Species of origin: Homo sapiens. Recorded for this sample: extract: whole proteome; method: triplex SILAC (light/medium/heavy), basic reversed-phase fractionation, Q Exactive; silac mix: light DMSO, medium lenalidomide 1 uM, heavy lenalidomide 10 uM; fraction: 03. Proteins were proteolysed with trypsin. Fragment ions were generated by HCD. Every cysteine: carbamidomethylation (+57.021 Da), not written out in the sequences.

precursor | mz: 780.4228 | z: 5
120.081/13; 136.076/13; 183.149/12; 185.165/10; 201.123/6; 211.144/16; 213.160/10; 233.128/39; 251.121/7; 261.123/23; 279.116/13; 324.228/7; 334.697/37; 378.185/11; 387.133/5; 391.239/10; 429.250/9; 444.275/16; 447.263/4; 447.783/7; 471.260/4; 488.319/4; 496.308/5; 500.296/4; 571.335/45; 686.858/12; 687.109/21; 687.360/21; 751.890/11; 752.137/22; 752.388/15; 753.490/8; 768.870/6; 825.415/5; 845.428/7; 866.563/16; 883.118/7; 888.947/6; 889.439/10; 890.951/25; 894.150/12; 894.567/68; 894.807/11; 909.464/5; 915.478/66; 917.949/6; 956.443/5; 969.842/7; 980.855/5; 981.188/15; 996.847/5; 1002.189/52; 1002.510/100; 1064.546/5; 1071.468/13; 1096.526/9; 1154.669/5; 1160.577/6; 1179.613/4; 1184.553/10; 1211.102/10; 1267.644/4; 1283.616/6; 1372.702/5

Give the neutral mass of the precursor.
With 1.00728 as the proton mass, (m/z − 1.00728) × 5 = 3897.078 Da.

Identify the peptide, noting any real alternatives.
#1 RFPVAPLIPYPLITKEDINAIEM[Oxidation]EEDKRDLISR, probability 99%

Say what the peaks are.
120.08 (imm(F)), 136.08 (imm(Y)), 183.15 (int(PL-CO)), 201.12 (int(IS)), 211.14 (int(PL)), 233.13 (int(PY-CO)), 261.12 (int(PY)), 324.23 (int(PLI)), 334.70 (b6²⁺), 391.24 (b7²⁺), 444.28 (y7²⁺), 447.78 (b8²⁺), 471.26 (int(IPYP)), 488.32 (y4), 496.31 (b9²⁺), 500.30 (b4), 571.34 (b5), 768.87 (y12²⁺), 825.42 (y13²⁺), 845.43 (y21³⁺), 866.56 (a8), 883.12 (y22³⁺), 894.57 (b8), 915.48 (y23³⁺), 917.95 (y15²⁺), 969.84 (y24³⁺), 1002.19 (y25³⁺), 1096.53 (y18²⁺), 1154.67 (b10), 1160.58 (y19²⁺), 1211.10 (y20²⁺), 1267.64 (y21²⁺), 1372.70 (y23²⁺)

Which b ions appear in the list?
b4, b5, b6, b7, b8, b9 and b10.

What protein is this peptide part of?
RNA-binding protein 25 (RBM25, P49756), residues 247 to 279.

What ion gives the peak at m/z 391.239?
m/z 391.239 is b7²⁺: the first 7 residues (RFPVAPL), charge 2+.